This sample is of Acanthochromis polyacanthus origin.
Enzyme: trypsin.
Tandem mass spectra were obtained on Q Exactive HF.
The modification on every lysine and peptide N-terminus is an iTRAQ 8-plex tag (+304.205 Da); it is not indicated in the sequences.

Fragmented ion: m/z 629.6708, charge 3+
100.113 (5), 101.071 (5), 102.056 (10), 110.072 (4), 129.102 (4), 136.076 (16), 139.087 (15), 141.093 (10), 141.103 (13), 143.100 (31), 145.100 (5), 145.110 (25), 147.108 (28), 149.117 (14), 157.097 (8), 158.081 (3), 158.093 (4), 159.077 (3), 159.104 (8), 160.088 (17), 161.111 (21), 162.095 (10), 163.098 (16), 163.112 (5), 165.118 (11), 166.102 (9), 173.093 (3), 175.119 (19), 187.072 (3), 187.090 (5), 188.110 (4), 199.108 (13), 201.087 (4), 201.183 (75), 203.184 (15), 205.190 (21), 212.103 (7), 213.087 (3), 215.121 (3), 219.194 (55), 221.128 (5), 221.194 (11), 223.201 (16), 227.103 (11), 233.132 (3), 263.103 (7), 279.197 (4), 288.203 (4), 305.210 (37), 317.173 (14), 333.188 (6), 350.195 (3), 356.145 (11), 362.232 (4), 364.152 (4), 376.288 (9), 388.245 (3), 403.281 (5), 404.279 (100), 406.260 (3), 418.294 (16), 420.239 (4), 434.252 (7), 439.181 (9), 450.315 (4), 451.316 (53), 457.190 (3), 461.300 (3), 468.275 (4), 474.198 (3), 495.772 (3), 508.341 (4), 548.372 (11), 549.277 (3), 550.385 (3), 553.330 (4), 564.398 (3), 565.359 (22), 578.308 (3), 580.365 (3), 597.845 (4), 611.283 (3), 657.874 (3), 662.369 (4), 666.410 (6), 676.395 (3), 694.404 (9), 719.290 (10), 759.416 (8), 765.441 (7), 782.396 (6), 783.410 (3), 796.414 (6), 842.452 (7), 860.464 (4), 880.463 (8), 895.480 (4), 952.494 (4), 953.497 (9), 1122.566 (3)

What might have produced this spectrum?
#1 VPEETFDAENK - almost certain

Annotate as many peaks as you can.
{"404.279": "b1", "451.316": "y1", "305.210": "tag ion", "565.359": "y2", "356.145": "internal-PEE", "719.290": "internal-PEETFD", "102.056": "Imm-E", "376.288": "a1", "694.404": "y3", "759.416": "b4", "880.463": "y5", "842.452": "b5-18", "765.441": "y4", "860.464": "b5", "364.152": "internal-TFD", "676.395": "y3-18", "457.190": "internal-PEET", "1122.566": "b7"}

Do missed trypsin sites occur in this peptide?
The peptide contains none.

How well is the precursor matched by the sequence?
Using the theoretical m/z of 629.6700, one obtains an error of +1.2 ppm.

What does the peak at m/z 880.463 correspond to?
That's y5 at m/z 880.463, in other words the last 5 residues (DAENK), charge 1+.